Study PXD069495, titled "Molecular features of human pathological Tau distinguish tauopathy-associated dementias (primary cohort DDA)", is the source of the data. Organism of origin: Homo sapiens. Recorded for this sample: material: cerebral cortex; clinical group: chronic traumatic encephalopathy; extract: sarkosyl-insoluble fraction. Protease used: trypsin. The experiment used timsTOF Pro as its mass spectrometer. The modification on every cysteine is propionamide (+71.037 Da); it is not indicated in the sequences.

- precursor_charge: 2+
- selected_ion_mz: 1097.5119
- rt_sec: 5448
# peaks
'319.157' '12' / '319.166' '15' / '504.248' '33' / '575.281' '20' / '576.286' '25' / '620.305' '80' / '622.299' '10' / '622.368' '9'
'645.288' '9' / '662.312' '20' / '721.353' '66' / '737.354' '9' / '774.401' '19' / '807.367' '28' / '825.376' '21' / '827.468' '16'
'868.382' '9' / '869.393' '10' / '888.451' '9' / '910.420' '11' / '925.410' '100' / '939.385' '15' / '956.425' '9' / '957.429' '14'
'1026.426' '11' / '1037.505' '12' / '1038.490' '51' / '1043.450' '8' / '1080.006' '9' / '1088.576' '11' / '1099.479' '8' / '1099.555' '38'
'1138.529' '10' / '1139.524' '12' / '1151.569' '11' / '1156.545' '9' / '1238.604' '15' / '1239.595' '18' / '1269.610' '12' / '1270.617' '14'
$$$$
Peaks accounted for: y3+ (319.157) | y6+ (620.305) | y7+ (721.353) | y8+ (868.382) | y9+ (925.410) | y10+ (1038.490) | y11+ (1151.569) | y11++ (576.286) | y12+ (1238.604) | y17++ (910.420) | b4+ (504.248) | b5+ (575.281) | b6+ (662.312) | b7+ (825.376) | b8+ (956.425) | b9+ (1043.450) | b10+ (1156.545) | b11+ (1269.610) | b6-NH3+ (645.288) | b7-H2O+ (807.367) | b8-NH3+ (939.385) | b9-NH3+ (1026.426) | b10-H2O+ (1138.529) | b10-NH3+ (1139.524) | b11+ isotope (1270.617)
Call: FINEASYMSILGM[Oxidation]TPGFGDK
Assignment confidence: almost certain, 99%
PTMs: oxidation on M13 | Formula: C98H148N22O31S2 | Precursor error: -1.4 ppm | Share of listed intensity explained: 75% | Specificity: one end was not made by the enzyme | Residues whose order the peaks leave open: F1-N3, P15-F17, G18-K20